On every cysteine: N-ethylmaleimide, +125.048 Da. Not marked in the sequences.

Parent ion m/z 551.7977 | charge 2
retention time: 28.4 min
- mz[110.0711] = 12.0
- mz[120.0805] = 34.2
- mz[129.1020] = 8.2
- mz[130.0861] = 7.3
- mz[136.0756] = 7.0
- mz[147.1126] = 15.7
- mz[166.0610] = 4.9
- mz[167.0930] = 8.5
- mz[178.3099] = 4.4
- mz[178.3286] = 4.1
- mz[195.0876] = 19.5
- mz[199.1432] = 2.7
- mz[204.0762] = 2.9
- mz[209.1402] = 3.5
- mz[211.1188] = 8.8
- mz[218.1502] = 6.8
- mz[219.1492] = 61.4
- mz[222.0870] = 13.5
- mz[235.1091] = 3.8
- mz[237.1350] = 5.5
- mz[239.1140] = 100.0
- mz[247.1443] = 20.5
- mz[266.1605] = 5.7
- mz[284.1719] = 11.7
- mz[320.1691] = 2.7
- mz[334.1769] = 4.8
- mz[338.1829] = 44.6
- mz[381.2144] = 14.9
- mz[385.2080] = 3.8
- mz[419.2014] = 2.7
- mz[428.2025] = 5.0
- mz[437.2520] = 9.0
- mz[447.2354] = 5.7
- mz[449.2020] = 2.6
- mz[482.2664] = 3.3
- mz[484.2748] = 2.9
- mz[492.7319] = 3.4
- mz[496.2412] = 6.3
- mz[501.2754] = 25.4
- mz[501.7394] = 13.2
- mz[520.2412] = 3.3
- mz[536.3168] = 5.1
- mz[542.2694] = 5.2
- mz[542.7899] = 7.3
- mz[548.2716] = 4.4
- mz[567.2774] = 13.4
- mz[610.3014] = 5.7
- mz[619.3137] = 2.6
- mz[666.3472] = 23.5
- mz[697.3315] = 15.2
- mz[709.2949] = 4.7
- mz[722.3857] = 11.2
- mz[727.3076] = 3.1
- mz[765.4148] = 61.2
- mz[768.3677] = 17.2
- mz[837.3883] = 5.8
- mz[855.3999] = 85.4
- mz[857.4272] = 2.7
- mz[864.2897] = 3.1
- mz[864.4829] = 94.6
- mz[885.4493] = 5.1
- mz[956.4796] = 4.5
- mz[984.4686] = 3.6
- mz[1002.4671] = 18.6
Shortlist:
* THVVVADYAK 0.99
Elemental formula: C50H79N13O15
Calculated mass: 1101.5819 Da
Matched intensity: 56%
Cleavages seen: 9 of 9
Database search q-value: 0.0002
What each peak is:
- mz[110.0711] = 12.0 <H immonium>
- mz[120.0805] = 34.2 <none>
- mz[129.1020] = 8.2 <y(1)-H2O>
- mz[130.0861] = 7.3 <y(1)-NH3>
- mz[136.0756] = 7.0 <Y immonium>
- mz[147.1126] = 15.7 <y(1)>
- mz[166.0610] = 4.9 <none>
- mz[167.0930] = 8.5 <none>
- mz[178.3099] = 4.4 <none>
- mz[178.3286] = 4.1 <none>
- mz[195.0876] = 19.5 <none>
- mz[199.1432] = 2.7 <internal VV>
- mz[204.0762] = 2.9 <none>
- mz[209.1402] = 3.5 <internal HV-CO>
- mz[211.1188] = 8.8 <a(2)>
- mz[218.1502] = 6.8 <y(2)>
- mz[219.1492] = 61.4 <none>
- mz[222.0870] = 13.5 <none>
- mz[235.1091] = 3.8 <internal YA>
- mz[237.1350] = 5.5 <internal HV>
- mz[239.1140] = 100.0 <b(2)>
- mz[247.1443] = 20.5 <none>
- mz[266.1605] = 5.7 <none>
- mz[284.1719] = 11.7 <none>
- mz[320.1691] = 2.7 <b(3)-H2O>
- mz[334.1769] = 4.8 <none>
- mz[338.1829] = 44.6 <b(3)>
- mz[381.2144] = 14.9 <y(3)>
- mz[385.2080] = 3.8 <internal VVAD>
- mz[419.2014] = 2.7 <none>
- mz[428.2025] = 5.0 <none>
- mz[437.2520] = 9.0 <b(4)>
- mz[447.2354] = 5.7 <none>
- mz[449.2020] = 2.6 <internal VADY>
- mz[482.2664] = 3.3 <none>
- mz[484.2748] = 2.9 <none>
- mz[492.7319] = 3.4 <none>
- mz[496.2412] = 6.3 <y(4)>
- mz[501.2754] = 25.4 <y(9)^2+>
- mz[501.7394] = 13.2 <none>
- mz[520.2412] = 3.3 <none>
- mz[536.3168] = 5.1 <b(5)>
- mz[542.2694] = 5.2 <none>
- mz[542.7899] = 7.3 <prec-H2O^2+>
- mz[548.2716] = 4.4 <none>
- mz[567.2774] = 13.4 <y(5)>
- mz[610.3014] = 5.7 <none>
- mz[619.3137] = 2.6 <none>
- mz[666.3472] = 23.5 <y(6)>
- mz[697.3315] = 15.2 <none>
- mz[709.2949] = 4.7 <none>
- mz[722.3857] = 11.2 <b(7)>
- mz[727.3076] = 3.1 <none>
- mz[765.4148] = 61.2 <y(7)>
- mz[768.3677] = 17.2 <none>
- mz[837.3883] = 5.8 <none>
- mz[855.3999] = 85.4 <none>
- mz[857.4272] = 2.7 <none>
- mz[864.2897] = 3.1 <none>
- mz[864.4829] = 94.6 <y(8)>
- mz[885.4493] = 5.1 <b(8)>
- mz[956.4796] = 4.5 <b(9)>
- mz[984.4686] = 3.6 <none>
- mz[1002.4671] = 18.6 <none>

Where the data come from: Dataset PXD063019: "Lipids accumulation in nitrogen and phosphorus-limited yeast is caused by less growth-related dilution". Species listed for the study: Yarrowia lipolytica and Rhodotorula toruloides. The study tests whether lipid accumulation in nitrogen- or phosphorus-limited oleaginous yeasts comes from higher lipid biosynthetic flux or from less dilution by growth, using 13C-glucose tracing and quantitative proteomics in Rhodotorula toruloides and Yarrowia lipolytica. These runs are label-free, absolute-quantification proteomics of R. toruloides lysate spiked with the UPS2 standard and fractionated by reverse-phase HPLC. The sample: strain: IFO0880; material: cells; method: label-free data-dependent acquisition, Orbitrap Fusion Lumos. The sample was digested using trypsin. For these spectra the fragmentation method was HCD.